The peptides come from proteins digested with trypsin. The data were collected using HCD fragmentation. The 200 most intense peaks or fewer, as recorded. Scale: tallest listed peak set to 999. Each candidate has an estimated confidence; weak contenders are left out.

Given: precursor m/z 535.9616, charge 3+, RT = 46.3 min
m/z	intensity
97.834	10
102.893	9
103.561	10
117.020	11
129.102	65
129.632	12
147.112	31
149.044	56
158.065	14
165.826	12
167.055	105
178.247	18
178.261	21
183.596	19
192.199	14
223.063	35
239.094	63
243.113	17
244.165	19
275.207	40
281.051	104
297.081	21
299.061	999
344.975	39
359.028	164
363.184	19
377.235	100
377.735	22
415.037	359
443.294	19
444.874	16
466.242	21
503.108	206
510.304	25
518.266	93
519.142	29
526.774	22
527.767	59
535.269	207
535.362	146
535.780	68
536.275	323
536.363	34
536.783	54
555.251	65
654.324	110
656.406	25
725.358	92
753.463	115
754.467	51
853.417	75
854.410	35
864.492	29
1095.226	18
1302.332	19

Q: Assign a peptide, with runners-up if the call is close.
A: RPDADVAQPGGVAKPK [99%]

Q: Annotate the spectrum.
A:
147.112,y1+
244.165,y2+
443.294,y4+
656.406,y7+
753.463,y8+
377.235,y8++
555.251,b5+
654.324,b6+
725.358,b7+
363.184,b7++
853.417,b8+
129.102,y1-H2O+
864.492,y9-NH3+
510.304,internal-PGGVAK
377.735,y8++ M+1
754.467,y8+ M+1

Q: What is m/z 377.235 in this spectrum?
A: For m/z 377.235, the assignment is y8++: the last 8 residues (PGGVAKPK), charge 2+.